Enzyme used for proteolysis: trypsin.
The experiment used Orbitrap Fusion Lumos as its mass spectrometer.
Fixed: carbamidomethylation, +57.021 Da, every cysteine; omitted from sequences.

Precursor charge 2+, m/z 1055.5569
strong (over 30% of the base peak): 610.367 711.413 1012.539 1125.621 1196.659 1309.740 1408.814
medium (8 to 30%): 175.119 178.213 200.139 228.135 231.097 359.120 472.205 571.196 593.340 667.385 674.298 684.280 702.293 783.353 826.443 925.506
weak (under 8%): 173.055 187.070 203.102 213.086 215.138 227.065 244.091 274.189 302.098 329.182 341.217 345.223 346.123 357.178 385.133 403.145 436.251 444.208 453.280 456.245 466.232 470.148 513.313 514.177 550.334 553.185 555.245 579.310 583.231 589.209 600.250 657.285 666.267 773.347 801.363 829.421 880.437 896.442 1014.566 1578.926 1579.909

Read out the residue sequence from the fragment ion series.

The precursor is at m/z 1055.5569, its charge is 2+, and its neutral mass is 2109.099 Da.

Take water plus a proton (19.018) as the start and read the y series from the C-terminus:
y1 175.119: +156.101 = R
y2 274.189: +99.070 = V
y3 345.223: +71.034 = A
y5 513.313: +168.090 = a gap consistent with A + P
y6 610.367: +97.054 = P
y7 711.413: +101.046 = T
y8 826.443: +115.030 = D
y9 925.506: +99.063 = V
y10 1012.539: +87.033 = S
y11 1125.621: +113.082 = L/I
y12 1196.659: +71.038 = A
y13 1309.740: +113.081 = L/I
y14 1408.814: +99.074 = V
y16 1578.926: +170.112 = a gap consistent with A + V, or G + L/I
Between the last y ion and the whole peptide (MH+): 531.18 = an unresolved gap

b series, N-terminal end first, starting from the mass of a proton (1.007):
b2 231.097: +230.090 = a gap consistent with E + T, or M + V
b3 346.123: +115.026 = D
b4 403.145: +57.022 = G
b 589.209: +186.064 = a gap consistent with W, or A + D, or E + G
b 702.293: +113.084 = L/I
b 801.363: +99.070 = V

From b 403.145, y 1578.926 and the neutral mass: 129.04 = E
From b 589.209, y 1578.926 and the neutral mass: 57.02 = G

Putting the steps together: <gap 230.090>DGEGLVLALSVDTP<gap 168.090>AVR. This is not a full sequence. L = Leu or Ile.

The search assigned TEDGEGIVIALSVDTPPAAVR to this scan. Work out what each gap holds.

TE accounts for the 230.090 gap (calc. 230.090).
PA accounts for the 168.090 gap (calc. 168.090).
Its calculated mass is 2109.095 Da, and the precursor gives 2109.099.

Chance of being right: 99%
Interpreted peaks: 173.055 DG internal, 175.119 y1, 187.070 GE internal, 203.102 a2, 213.086 b2-H2O, 231.097 b2, 244.091 GEG internal, 274.189 y2, 302.098 EDG internal, 345.223 y3, 346.123 b3, 357.178 GEGI internal, 359.120 DGEG internal, 385.133 b4-H2O, 403.145 b4, 513.313 y5, 514.177 b5-H2O, 571.196 b6-H2O, 589.209 b6, 593.340 y6-NH3, 610.367 y6, 674.298 a7, 684.280 b7-H2O, 702.293 b7, 711.413 y7, 783.353 b8-H2O, 801.363 b8, 826.443 y8, 896.442 b9-H2O, 925.506 y9, 1012.539 y10, 1125.621 y11, 1196.659 y12, 1309.740 y13, 1408.814 y14, 1578.926 y16